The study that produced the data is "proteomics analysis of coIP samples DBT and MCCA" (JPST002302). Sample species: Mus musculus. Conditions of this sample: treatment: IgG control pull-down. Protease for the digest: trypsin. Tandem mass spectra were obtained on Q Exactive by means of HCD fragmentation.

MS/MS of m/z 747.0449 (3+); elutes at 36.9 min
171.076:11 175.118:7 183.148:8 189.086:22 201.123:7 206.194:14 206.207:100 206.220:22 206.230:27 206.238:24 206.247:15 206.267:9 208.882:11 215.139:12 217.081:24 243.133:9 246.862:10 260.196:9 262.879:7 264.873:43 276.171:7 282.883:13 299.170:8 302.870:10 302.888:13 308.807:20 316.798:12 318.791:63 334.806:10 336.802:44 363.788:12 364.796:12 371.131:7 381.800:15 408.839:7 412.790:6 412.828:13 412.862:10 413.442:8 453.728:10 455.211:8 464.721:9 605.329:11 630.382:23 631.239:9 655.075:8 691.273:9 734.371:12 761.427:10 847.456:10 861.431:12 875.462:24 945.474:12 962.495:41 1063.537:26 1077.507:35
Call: SEFKLELDDVTSNMEQIIK [near certain]
Formula: C97H159N23O35S | Theoretical neutral mass: 2238.1090 Da | Error: +1.7 ppm | Matched intensity: 22% | Precursor neutral mass: 2238.113 Da
Matched peaks:
171.076 11 ?
175.118 7 ?
183.148 8 ?
189.086 22 a2
201.123 7 ?
206.194 14 ?
206.207 100 ?
206.220 22 ?
206.230 27 ?
206.238 24 ?
206.247 15 ?
206.267 9 ?
208.882 11 ?
215.139 12 ?
217.081 24 b2
243.133 9 ?
246.862 10 ?
260.196 9 y2
262.879 7 ?
264.873 43 ?
276.171 7 ?
282.883 13 ?
299.170 8 ?
302.870 10 ?
302.888 13 ?
308.807 20 ?
316.798 12 ?
318.791 63 ?
334.806 10 ?
336.802 44 ?
363.788 12 ?
364.796 12 ?
371.131 7 ?
381.800 15 ?
408.839 7 ?
412.790 6 ?
412.828 13 ?
412.862 10 ?
413.442 8 ?
453.728 10 ?
455.211 8 ?
464.721 9 ?
605.329 11 b5
630.382 23 y5
631.239 9 ?
655.075 8 ?
691.273 9 ?
734.371 12 b6
761.427 10 y6
847.456 10 b7
861.431 12 ?
875.462 24 y7
945.474 12 ?
962.495 41 ?
1063.537 26 y9
1077.507 35 b9